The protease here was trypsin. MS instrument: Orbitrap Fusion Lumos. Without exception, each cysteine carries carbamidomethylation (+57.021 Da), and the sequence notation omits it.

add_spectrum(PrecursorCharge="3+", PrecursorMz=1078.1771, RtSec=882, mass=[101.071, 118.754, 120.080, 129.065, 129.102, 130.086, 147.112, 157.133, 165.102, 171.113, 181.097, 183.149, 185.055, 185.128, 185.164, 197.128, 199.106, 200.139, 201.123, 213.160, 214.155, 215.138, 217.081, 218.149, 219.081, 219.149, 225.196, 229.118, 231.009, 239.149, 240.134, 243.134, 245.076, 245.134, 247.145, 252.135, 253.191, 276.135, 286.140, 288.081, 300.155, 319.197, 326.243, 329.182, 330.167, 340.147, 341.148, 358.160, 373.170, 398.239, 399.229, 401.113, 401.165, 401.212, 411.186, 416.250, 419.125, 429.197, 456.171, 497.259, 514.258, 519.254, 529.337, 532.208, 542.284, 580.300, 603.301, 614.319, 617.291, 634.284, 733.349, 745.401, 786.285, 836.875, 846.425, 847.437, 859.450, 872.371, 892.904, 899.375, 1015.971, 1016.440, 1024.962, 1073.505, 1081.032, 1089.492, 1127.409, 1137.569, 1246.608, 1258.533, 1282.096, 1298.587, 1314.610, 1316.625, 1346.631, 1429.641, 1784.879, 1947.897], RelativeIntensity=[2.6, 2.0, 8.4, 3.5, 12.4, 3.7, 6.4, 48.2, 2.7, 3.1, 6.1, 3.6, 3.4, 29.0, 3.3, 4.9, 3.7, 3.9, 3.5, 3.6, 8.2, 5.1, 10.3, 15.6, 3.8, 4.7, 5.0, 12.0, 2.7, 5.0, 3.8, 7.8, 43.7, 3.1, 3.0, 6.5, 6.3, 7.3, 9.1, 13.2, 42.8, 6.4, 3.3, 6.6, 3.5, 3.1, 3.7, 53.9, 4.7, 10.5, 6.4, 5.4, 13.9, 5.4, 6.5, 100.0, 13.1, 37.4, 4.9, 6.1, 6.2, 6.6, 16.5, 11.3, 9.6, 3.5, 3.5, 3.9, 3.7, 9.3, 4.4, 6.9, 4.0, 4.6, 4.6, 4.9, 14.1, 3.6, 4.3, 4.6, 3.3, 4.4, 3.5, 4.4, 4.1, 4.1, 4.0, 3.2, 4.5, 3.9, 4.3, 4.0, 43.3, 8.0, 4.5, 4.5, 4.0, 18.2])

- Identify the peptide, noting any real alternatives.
  ALDELMDGDIIVFQKDDPENDNSELPTAK
Probability: 99%

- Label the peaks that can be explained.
  101.071	Imm-Q
120.080	Imm-F
129.102	y1-H2O
130.086	y1-NH3
147.112	y1
157.133	a2
171.113	PT-CO internal
181.097	PT-H2O internal
185.128	b2
185.164	IV-CO internal
199.106	PT internal
200.139	y2-H2O
201.123	y2-NH3
213.160	IV internal
215.138	EL-CO internal
217.081	SE internal
218.149	y2
219.149	VF-CO internal
229.118	LD internal
243.134	EL internal
245.076	DE internal
247.145	VF internal
276.135	FQ internal
286.140	GDI internal
288.081	DGD internal
300.155	b3
319.197	y3
326.243	IIV internal
330.167	SEL internal
340.147	LDE-H2O internal
358.160	LDE internal
398.239	y4-H2O
401.165	DGDI internal
411.186	b4-H2O
416.250	y4
419.125	MDGD internal
429.197	b4
456.171	DPEN internal
519.254	FQKD internal
529.337	y5
542.284	b5
745.401	y7
859.450	y8
1314.610	y12
1429.641	y13
1947.897	y17

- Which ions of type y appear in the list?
  y1, y2, y3, y4, y5, y7, y8, y12, y13 and y17.